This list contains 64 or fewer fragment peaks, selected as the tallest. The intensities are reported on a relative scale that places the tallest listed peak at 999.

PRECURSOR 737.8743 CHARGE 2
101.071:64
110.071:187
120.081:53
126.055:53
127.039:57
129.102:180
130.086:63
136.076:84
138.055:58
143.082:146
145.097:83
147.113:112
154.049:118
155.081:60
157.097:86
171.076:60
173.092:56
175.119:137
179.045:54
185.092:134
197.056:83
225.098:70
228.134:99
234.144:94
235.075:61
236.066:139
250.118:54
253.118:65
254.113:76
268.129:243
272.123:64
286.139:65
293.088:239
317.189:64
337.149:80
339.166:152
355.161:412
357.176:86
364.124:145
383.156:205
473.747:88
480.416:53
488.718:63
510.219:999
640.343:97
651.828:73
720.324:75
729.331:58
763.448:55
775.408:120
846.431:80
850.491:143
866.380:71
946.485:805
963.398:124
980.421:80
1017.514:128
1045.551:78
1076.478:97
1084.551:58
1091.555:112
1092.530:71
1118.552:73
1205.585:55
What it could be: {"ATPSTAPGTTGLSGEK": "fairly high"}
Modifications: none
Chemical formula: C61H103N17O25
Theoretical neutral mass: 1473.7311 Da
Explained intensity: 29%
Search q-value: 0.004
Protein match: Beag (beag, Q9VHH8)
Protein's organism: Drosophila melanogaster
Order not shown by the fragments: A1-T2, P7-E15
Labelled peaks: 129.102 [y1-H2O]; 130.086 [y1-NH3]; 145.097 [a2]; 147.113 [y1]; 155.081 [b2-H2O]; 173.092 [b2]; 268.129 [internal TPS-H2O]; 286.139 [internal TPS]; 339.166 [b4-H2O]; 357.176 [b4]; 473.747 [y10^2]; 651.828 [y14^2]; 946.485 [y10]; 1017.514 [y11]; 1118.552 [y12]; 1205.585 [y13]

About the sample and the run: The specimen is from Drosophila melanogaster. The protease used was trypsin. These are HCD spectra acquired on Q Exactive.